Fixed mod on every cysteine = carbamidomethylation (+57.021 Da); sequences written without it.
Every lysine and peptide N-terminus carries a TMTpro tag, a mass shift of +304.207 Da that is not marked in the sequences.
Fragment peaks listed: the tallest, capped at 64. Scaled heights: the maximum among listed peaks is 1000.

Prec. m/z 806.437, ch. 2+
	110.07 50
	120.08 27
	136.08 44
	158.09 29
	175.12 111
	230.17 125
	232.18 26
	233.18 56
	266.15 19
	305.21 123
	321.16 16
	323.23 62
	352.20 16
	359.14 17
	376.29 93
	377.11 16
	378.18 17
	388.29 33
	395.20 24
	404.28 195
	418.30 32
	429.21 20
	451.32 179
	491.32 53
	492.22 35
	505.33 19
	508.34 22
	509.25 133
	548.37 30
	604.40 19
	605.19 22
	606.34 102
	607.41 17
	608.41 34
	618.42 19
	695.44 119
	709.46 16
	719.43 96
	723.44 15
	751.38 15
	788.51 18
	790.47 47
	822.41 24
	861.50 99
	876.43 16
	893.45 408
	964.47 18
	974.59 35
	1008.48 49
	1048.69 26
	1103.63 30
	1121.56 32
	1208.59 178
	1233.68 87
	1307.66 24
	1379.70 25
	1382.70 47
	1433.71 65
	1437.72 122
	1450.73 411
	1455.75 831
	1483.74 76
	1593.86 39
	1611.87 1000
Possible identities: {"VSLDAALENGYR": "high, 99%"}
Modified residues: only the fixed ones | Elemental formula: C64[13C]7H115N17[15N]2O23 | Monoisotopic mass: 1610.8589 Da | Intensity explained: 50% | Backbone bonds with an ion: 10 of 11 | Source protein: Uncharacterized protein LOC103065012 (LOC103065012, A0A9F2WHA0) | Organism: Python bivittatus | Neutral mass: 1610.859 Da
Fragment matches: [(175.12, "y1"), (395.20, "y3"), (509.25, "y4"), (751.38, "y6"), (822.41, "y7"), (893.45, "y8"), (1008.48, "y9"), (1121.56, "y10"), (1208.59, "y11"), (404.28, "b1"), (491.32, "b2"), (604.40, "b3"), (719.43, "b4"), (790.47, "b5"), (861.50, "b6"), (974.59, "b7"), (1103.63, "b8"), (158.09, "y1-NH3"), (321.16, "y2-NH3"), (378.18, "y3-NH3"), (492.22, "y4-NH3"), (876.43, "y8-NH3"), (376.29, "a1"), (1611.87, "prec"), (136.08, "imm. Y"), (305.21, "intact tag")]

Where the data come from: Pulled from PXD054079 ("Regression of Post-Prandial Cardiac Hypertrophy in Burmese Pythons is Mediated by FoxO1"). Species sampled: Python bivittatus. Proteolysis: trypsin. Measured on Q Exactive HF-X. Where isotope peaks gave a fragment's charge, it was converted to its singly charged m/z.